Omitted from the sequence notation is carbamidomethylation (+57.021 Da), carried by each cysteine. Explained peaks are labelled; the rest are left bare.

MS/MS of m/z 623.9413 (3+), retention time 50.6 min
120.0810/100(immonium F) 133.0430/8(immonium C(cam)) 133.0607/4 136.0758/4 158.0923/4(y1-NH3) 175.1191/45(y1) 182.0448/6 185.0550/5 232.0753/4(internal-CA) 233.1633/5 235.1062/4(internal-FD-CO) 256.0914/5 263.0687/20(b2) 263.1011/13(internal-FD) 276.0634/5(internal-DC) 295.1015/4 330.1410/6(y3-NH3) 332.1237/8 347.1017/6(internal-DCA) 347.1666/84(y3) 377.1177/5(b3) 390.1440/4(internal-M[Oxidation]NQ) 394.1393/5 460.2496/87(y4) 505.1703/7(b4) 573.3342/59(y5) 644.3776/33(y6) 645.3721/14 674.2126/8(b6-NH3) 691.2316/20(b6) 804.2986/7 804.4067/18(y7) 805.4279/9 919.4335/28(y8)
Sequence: DM[Oxidation]NQGELFDCALLGDR
Conf.: almost certain
Lower-ranked matches: -
Calculated monoisotopic mass: 1868.8033 Da | Precursor error: -0.7 ppm | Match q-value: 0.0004 | Precursor neutral mass: 1868.802 Da | Stretches of unproven order: D1-M2, G5-E6, L7-F8, G14-D15

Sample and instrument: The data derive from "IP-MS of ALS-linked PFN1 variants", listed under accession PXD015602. The sample was sourced from Homo sapiens. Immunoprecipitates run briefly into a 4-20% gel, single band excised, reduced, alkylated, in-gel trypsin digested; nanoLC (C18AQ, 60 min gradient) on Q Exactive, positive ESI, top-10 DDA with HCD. Sample conditions: extract: immunoprecipitation of PFN1; genotype: wild-type PFN1. Proteins were subjected to digestion with trypsin. The spectra come from Q Exactive, and fragmentation was by HCD.